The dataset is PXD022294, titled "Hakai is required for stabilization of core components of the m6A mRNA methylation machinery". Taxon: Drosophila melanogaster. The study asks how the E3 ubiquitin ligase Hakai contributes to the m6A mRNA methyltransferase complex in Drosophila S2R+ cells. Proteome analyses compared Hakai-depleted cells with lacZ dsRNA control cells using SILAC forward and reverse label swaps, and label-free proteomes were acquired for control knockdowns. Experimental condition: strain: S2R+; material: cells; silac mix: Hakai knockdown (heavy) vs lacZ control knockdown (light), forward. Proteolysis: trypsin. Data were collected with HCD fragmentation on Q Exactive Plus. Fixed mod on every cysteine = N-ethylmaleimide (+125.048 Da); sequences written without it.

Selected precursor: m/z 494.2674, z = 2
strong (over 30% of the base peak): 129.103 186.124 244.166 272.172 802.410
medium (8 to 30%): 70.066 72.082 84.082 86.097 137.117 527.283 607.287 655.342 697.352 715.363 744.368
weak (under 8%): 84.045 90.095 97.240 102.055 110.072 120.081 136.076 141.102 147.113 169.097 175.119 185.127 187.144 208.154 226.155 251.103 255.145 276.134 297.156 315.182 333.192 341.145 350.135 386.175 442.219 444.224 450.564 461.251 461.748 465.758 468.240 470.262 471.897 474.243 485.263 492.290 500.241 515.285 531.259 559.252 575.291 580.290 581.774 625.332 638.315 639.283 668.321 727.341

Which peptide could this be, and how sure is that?
GKFQGPEPK, 99%

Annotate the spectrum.
129.103: y1-H2O; 244.166: y2; 802.410: y7; 186.124: b2; 527.283: y5; 744.368: b7; 70.066: Imm-P; 84.082: Imm-K-NH3; 655.342: y6; 226.155: y2-H2O; 333.192: b3; 315.182: b3-H2O; 169.097: b2-NH3; 638.315: y6-NH3; 147.113: y1; 102.055: Imm-E; 120.081: Imm-F; 485.263: prec-H2O++; 465.758: y8++; 727.341: b7-NH3; 461.251: b4; 84.045: Imm-E-H2O; 470.262: y4; 444.224: b4-NH3

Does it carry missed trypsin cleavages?
1, C-terminal to K2.

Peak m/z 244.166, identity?
m/z 244.166 is y2: the last 2 residues (PK), charge 1+.

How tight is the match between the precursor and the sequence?
The mass error is +1.7 ppm, as the calculated m/z is 494.2665.

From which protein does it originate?
LD08195p (Unc-76, Q9W525), residues 414 to 422.